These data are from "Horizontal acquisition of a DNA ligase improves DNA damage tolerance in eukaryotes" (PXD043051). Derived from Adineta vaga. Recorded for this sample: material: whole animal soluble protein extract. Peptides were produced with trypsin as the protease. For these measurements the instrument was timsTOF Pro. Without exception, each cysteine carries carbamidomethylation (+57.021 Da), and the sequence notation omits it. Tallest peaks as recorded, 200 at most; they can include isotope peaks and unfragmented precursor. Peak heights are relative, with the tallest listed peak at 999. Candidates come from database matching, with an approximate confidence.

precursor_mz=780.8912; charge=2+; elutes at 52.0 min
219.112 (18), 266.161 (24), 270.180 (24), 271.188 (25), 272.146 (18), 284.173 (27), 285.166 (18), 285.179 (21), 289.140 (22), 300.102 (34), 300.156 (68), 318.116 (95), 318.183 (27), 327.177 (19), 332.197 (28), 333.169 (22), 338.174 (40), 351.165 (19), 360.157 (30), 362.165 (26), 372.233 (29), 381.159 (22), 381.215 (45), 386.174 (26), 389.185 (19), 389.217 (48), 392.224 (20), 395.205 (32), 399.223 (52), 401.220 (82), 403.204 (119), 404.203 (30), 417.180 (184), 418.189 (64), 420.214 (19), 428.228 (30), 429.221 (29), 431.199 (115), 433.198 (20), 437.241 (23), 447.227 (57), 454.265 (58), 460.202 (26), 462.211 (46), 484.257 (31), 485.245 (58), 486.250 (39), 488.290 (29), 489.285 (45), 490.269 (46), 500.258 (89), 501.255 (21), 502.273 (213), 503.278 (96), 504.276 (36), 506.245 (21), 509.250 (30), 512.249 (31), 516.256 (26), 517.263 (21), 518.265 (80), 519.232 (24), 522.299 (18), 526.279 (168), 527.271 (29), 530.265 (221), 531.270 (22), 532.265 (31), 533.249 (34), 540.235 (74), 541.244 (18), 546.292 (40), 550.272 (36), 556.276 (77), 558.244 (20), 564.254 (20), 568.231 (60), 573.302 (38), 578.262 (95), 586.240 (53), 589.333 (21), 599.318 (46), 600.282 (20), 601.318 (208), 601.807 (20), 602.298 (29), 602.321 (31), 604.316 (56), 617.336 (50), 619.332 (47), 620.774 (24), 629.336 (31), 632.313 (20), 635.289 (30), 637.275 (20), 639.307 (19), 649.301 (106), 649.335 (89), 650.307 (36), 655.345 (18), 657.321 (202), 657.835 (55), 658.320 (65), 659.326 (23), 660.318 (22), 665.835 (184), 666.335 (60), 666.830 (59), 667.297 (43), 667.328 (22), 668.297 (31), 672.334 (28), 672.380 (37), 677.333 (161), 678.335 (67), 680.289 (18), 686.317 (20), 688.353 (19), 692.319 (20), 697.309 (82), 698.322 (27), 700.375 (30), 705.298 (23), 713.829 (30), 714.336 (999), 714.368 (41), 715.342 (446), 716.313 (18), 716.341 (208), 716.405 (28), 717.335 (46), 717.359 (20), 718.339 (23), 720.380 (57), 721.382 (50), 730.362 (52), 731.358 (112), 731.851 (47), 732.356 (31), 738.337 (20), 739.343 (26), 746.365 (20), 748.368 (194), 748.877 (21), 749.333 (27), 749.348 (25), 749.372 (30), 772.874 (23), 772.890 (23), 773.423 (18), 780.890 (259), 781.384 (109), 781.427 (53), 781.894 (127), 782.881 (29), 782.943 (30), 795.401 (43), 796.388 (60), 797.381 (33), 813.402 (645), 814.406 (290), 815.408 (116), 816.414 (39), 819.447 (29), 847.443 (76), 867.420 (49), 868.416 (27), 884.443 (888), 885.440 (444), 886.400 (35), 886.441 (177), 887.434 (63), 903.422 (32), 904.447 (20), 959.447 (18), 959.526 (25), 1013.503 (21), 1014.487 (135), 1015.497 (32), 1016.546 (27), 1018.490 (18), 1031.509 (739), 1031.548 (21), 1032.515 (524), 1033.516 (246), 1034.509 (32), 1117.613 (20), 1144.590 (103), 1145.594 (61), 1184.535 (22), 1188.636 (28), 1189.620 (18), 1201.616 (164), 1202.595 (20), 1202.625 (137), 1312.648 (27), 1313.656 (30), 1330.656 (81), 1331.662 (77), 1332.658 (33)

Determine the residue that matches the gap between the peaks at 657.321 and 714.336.
A difference of 57.015 is observed; it matches glycine (G), residue mass 57.021.

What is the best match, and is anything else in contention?
VMEGLFAVGMNQHK (99%)

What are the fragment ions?
219.112 = FA internal, 266.161 = y2-H2O, 284.173 = y2, 300.156 = EGL internal, 318.183 = GLF internal, 332.197 = LFA internal, 360.157 = b3, 389.185 = a4, 389.217 = GLFA internal, 395.205 = y3-NH3, 417.180 = b4, 431.199 = MEGL internal, 447.227 = EGLF internal, 502.273 = a5, 503.278 = a5 isotope, 509.250 = y4-NH3, 512.249 = b5-H2O, 516.256 = y9^2+, 526.279 = y4, 530.265 = b5, 531.270 = b5 isotope, 601.318 = y11^2+, 649.335 = a6, 657.321 = y5, 658.320 = y5 isotope, 659.326 = y5 2nd isotope, 665.835 = y12^2+, 666.335 = y12^2+ isotope, 677.333 = b6, 678.335 = b6 isotope, 697.309 = y6-NH3, 714.336 = y6, 715.342 = y6 isotope, 716.341 = y6 2nd isotope, 720.380 = a7, 721.382 = a7 isotope, 730.362 = b7-H2O, 731.358 = y13^2+, 748.368 = b7, 780.890 = parent^2+, 796.388 = y7-NH3, 813.402 = y7, 814.406 = y7 isotope, 815.408 = y7 2nd isotope, 816.414 = y7 3rd isotope, 819.447 = a8, 847.443 = b8, 867.420 = y8-NH3, 868.416 = y8-NH3 isotope, 884.443 = y8, 885.440 = y8 isotope, 886.441 = y8 2nd isotope, 904.447 = b9, 1014.487 = y9-NH3, 1015.497 = y9-NH3 isotope, 1031.509 = y9, 1032.515 = y9 isotope, 1033.516 = y9 2nd isotope, 1144.590 = y10, 1145.594 = y10 isotope, 1201.616 = y11, 1202.625 = y11 isotope, 1312.648 = y12-H2O, 1313.656 = y12-H2O isotope, 1330.656 = y12, 1331.662 = y12 isotope, 1332.658 = y12 2nd isotope